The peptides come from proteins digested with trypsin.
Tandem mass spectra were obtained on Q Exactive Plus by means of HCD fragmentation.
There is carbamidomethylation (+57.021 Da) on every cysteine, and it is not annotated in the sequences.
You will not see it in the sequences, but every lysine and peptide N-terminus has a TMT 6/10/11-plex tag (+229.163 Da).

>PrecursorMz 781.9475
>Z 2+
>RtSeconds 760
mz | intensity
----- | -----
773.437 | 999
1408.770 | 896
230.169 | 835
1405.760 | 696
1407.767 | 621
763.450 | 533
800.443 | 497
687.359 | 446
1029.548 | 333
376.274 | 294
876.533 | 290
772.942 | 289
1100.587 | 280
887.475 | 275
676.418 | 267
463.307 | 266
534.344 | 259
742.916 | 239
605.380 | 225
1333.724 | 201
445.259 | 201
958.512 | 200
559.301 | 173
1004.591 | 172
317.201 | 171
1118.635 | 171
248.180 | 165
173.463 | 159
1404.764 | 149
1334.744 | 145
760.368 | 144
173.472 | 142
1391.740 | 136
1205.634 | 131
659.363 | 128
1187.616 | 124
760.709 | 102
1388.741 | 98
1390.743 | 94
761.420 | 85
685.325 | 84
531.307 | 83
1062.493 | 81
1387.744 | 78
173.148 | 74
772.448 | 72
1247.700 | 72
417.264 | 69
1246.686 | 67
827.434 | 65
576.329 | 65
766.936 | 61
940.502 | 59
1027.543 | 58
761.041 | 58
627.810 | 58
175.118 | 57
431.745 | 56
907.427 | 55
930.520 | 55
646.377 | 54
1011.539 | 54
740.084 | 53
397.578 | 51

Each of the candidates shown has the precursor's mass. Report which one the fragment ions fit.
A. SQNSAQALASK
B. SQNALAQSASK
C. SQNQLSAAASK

Answer: C
How many b and y ions does each candidate match? 12 for A, 12 for B and 20 for C.

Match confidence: secure, 99%
Fragment ions:
230.169  cleaved tag
317.201  b1+
376.274  y1+
417.264  a2+
445.259  b2+
463.307  y2+
531.307  a3+
534.344  y3+
559.301  b3+
605.380  y4+
659.363  a4+
676.418  y5+
687.359  b4+
763.450  y6+
772.448  a5+
772.942  precursor-H2O++
773.437  precursor-NH3++
800.443  b5+
876.533  y7+
887.475  b6+
930.520  a7+
940.502  b7-H2O+
958.512  b7+
1004.591  y8+
1011.539  b8-H2O+
1029.548  b8+
1100.587  b9+
1118.635  y9+
1187.616  b10+
1246.686  y10+
1247.700  y10+ 13C